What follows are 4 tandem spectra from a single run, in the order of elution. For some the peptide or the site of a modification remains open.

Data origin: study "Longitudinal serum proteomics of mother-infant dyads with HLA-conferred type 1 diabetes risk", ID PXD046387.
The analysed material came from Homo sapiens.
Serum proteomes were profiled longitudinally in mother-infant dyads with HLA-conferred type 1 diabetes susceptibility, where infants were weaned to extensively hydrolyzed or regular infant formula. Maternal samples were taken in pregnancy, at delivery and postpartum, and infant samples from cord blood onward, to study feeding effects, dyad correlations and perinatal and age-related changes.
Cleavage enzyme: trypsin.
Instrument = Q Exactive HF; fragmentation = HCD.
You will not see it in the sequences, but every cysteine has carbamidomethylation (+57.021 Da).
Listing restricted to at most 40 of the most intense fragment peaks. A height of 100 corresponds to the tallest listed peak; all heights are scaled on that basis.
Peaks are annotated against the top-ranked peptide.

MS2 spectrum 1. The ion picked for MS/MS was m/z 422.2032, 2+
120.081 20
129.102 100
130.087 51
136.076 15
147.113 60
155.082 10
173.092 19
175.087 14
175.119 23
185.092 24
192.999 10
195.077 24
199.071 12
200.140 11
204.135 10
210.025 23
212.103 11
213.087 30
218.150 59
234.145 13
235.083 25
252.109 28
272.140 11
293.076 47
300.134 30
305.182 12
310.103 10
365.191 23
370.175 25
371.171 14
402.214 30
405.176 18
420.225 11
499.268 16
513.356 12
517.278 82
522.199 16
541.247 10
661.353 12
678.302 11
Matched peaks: 147.113 (y1 +K), 218.150 (y2 +A), 420.225 (y3 +W[Oxidation]), 517.278 (y4 +P), 212.103 (b2 +NP), 129.102 (y1-18), 130.087 (y1-17), 200.140 (y2-18), 402.214 (y3-18), 499.268 (y4-18), 195.077 (b2-17), 310.103 (b3-17), 371.171 (PW[Oxidation]A internal)
Call: NPDPW[Oxidation]AK
Estimated confidence: moderate
Other contenders: nothing close
Observed mass: 842.392 Da

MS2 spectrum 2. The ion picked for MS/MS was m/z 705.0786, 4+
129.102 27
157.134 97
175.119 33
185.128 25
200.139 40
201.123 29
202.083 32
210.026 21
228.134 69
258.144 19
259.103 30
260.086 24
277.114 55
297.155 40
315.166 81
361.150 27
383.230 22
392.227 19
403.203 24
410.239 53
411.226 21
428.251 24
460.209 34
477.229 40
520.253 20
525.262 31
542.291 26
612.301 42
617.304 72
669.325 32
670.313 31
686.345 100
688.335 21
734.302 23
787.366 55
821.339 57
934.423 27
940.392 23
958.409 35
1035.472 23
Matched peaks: 520.253 (y4), 787.366 (y13^2+), 185.128 (b2 +AI), 958.409 (b9), 129.102 (y1-18), 258.144 (y2-17), 940.392 (b9-18), 157.134 (a2)
Call: AINSCHTSSLATPEDKEQAQQMNQK at M+1
Estimated confidence: weak
Other contenders: nothing close
Observed mass: 2816.285 Da (M+1 peak)

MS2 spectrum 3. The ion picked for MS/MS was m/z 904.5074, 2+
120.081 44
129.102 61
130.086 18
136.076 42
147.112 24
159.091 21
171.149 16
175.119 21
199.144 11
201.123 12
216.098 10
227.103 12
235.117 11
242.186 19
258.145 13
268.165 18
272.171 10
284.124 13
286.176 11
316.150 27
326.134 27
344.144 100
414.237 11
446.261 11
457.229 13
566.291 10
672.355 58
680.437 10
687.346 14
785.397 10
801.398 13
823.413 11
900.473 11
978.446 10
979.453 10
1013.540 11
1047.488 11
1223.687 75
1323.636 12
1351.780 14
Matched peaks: 147.112 (y1 +K), 446.261 (y4 +GLE), 672.355 (y6 +PE), 801.398 (y7 +E), 900.473 (y8 +V), 1223.687 (y11 +PLL), 1351.780 (y12 +K), 344.144 (b3 +[Formyl]-DTV), 457.229 (b4 +I), 129.102 (y1-18), 130.086 (y1-17), 258.145 (y2-18), 326.134 (b3-18), 316.150 (a3), 201.123 (TV internal), 227.103 (EP internal), 242.186 (IK internal), 284.124 (PEG internal)
Call: [Formyl]-DTVIKPLLVEPEGLEK
Estimated confidence: weak
Other contenders: DT[Formyl]VIKPLLVEPEGLEK [very weak]
The fragments leave the site open.
Observed mass: 1807.000 Da

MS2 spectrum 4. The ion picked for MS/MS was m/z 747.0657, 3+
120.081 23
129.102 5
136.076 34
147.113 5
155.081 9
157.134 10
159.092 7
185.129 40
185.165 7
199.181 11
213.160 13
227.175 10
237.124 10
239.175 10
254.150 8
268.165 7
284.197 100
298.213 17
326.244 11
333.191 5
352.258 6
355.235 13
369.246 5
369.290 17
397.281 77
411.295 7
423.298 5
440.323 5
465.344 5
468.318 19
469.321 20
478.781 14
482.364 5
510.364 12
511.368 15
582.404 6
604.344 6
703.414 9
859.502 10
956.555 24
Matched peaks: 147.113 (y1 +K), 333.191 (y2 +W), 129.102 (y1-18), 155.081 (b2-18), 268.165 (b3-18), 120.081 (F immonium), 136.076 (Y immonium), 159.092 (W immonium)
Call: ATLVCLISDFYPGAVKVAWK at M+1
Estimated confidence: weak
Other contenders: nothing close
Observed mass: 2238.175 Da (M+1 peak)